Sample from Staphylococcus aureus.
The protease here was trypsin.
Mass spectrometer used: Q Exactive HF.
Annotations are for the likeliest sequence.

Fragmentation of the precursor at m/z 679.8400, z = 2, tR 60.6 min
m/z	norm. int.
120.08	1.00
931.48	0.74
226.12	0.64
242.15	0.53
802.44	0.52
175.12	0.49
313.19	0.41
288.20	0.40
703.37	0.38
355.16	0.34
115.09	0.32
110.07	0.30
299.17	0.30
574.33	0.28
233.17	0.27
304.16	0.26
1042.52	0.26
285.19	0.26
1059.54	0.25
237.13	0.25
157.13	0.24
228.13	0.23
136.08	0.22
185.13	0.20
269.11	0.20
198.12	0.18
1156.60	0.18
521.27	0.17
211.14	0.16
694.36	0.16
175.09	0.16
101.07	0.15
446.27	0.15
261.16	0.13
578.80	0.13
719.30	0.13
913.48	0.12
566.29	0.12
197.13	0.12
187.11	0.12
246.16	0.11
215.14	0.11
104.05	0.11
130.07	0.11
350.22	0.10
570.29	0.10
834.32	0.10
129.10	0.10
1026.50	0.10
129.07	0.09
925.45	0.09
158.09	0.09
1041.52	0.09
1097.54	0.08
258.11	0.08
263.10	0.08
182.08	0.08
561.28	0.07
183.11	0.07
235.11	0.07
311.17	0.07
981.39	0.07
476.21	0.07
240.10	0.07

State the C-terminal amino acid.
Arginine, symbol R.

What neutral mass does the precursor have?
Using (m/z − 1.00728) × 2, the mass is 1357.665 Da.

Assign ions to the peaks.
y1 +R (175.12), y2 +A (246.16), y4 +SI (446.27), y5 +Q (574.33), y6 +E (703.37), y7 +V (802.44), y8 +E (931.48), y9 +Q (1059.54), y10 +P (1156.60), y10^2+ (578.80), y1-NH3 (158.09), y8-H2O (913.48), y9-NH3 (1042.52), y9-H2O^2+ (521.27), y10-NH3^2+ (570.29), a2 (175.09), internal PQE (355.16), immonium Q (101.07), immonium M (104.05)

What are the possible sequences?
MAPQEVEQSIAR
Reliability: confident

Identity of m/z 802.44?
The peak at m/z 802.44 comes from y7, that is, the last 7 residues (VEQSIAR), charge 1+.

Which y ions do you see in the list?
y1, y2, y4, y5, y6, y7, y8, y9 and y10.

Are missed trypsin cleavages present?
The peptide contains none.

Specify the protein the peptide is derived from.
SpoIIIE family cell division protein (sftA, A0AB72YSG8), residues 1078 to 1089; it is shared, with other genes numbering 16.